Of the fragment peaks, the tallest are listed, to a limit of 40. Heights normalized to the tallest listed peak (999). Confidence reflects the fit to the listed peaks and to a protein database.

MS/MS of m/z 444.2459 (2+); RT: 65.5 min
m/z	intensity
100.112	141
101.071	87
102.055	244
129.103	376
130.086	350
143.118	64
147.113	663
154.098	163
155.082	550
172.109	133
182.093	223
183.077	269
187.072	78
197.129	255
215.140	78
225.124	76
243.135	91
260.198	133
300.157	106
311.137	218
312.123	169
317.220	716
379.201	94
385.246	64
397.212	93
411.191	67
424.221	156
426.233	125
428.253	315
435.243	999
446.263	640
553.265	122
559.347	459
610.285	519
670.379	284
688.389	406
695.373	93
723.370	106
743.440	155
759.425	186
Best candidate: QAEIEGLK 0.99
Intensity explained: 81% | Bond coverage: 7 of 7 | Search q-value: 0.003 | Measured neutral mass: 886.477 Da
Fragment assignments: 101.071 [a1], 102.055 [immonium E], 129.103 [y1-18], 130.086 [y1-17], 147.113 [y1], 172.109 [a2], 182.093 [b2-18], 183.077 [b2-17], 187.072 [int EG], 215.140 [int EI-28], 225.124 [int EI-18], 243.135 [int EI], 260.198 [y2], 300.157 [int IEG], 311.137 [b3-18], 312.123 [b3-17], 317.220 [y3], 424.221 [b4-18], 428.253 [y4-18], 435.243 [prec-18^2+], 446.263 [y4], 553.265 [b5-18], 559.347 [y5], 610.285 [b6-18], 670.379 [y6-18], 688.389 [y6], 723.370 [b7-18], 759.425 [y7]

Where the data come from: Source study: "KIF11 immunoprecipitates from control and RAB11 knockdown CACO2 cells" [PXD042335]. Sample source (organism): Homo sapiens. The protein sample was treated with trypsin for digestion. Spectra were acquired by HCD fragmentation; the instrument was Q Exactive HF.